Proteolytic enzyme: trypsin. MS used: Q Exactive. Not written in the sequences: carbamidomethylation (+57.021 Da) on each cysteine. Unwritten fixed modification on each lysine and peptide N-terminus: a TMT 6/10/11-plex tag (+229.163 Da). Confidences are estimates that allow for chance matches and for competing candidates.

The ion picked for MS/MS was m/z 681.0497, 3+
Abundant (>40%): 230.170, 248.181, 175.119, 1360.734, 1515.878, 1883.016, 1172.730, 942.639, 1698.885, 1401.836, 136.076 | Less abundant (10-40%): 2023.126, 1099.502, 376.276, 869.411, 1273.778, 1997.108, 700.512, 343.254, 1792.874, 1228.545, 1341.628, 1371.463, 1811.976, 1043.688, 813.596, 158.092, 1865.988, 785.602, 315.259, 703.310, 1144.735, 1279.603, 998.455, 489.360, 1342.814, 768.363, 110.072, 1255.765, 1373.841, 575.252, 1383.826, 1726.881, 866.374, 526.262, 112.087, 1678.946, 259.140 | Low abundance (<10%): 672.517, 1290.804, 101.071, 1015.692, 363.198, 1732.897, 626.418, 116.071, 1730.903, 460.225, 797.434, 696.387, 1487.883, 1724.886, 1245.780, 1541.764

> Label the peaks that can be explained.
175.119 is y1 +R; 363.198 is y3 +ST; 526.262 is y4 +Y; 768.363 is y6 +QN; 869.411 is y7 +T; 998.455 is y8 +E; 1099.502 is y9 +T; 1228.545 is y10 +E; 1341.628 is y11 +L; 1698.885 is y12 +K; 343.254 is b1 +I; 700.512 is b2 +K; 813.596 is b3 +L; 942.639 is b4 +E; 1043.688 is b5 +T; 1172.730 is b6 +E; 1273.778 is b7 +T; 1401.836 is b8 +Q; 1515.878 is b9 +N; 1678.946 is b10 +Y; 158.092 is y1-17; 259.140 is y2-17; 1255.765 is b7-18; 1383.826 is b8-18; 315.259 is a1; 672.517 is a2; 785.602 is a3; 1015.692 is a5; 1144.735 is a6; 1245.780 is a7; 1373.841 is a8; 1487.883 is a9; 101.071 is imm Q; 112.087 is imm R-17; 136.076 is imm Y; 230.170 is tag ion

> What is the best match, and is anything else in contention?
IKLETETQNYSTR
Probability: 99%

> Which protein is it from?
Transcription termination factor Rho (rho, Q9AGF7), residues 161 to 173 (shared; other genes: 2).

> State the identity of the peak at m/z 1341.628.
The signal at m/z 1341.628 is annotated y11: the last 11 residues (LETETQNYSTR), charge 1+.

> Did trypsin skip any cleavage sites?
The number of missed sites is 1: after K2.